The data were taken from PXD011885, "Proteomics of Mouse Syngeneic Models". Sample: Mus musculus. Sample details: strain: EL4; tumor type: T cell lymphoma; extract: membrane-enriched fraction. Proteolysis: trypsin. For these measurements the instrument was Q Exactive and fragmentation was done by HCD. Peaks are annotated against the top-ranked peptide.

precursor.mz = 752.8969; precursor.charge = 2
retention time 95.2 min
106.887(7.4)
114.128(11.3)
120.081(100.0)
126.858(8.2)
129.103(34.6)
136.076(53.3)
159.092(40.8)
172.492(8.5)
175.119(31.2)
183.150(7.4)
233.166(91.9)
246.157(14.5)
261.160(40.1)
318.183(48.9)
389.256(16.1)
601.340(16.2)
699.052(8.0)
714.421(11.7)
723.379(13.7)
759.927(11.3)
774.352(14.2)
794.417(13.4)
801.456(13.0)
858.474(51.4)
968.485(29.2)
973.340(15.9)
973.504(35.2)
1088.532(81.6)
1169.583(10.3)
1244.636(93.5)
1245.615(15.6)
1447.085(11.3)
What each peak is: 175.119 = y1, 246.157 = y2, 601.340 = y5, 714.421 = y6, 801.456 = y7, 858.474 = y8, 973.504 = y9, 1088.532 = y10, 1244.636 = y12, 261.160 = b2, 318.183 = b3, 1169.583 = y11-H2O, 233.166 = a2, 120.081 = immonium F
What it could be:
#1 LFGVDDGSLQQVAR [very strong, 99%]
PTMs: none
Calculated monoisotopic mass: 1503.7682 Da
Intensity explained: 67%
Bonds covered: 10 of 13
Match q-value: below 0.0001
Protein: Immunity-related GTPase family M protein 3 (Igtp, Q9DCE9)
Neutral mass: 1503.779 Da
Order not shown by the fragments: L1-F2, Q10-V12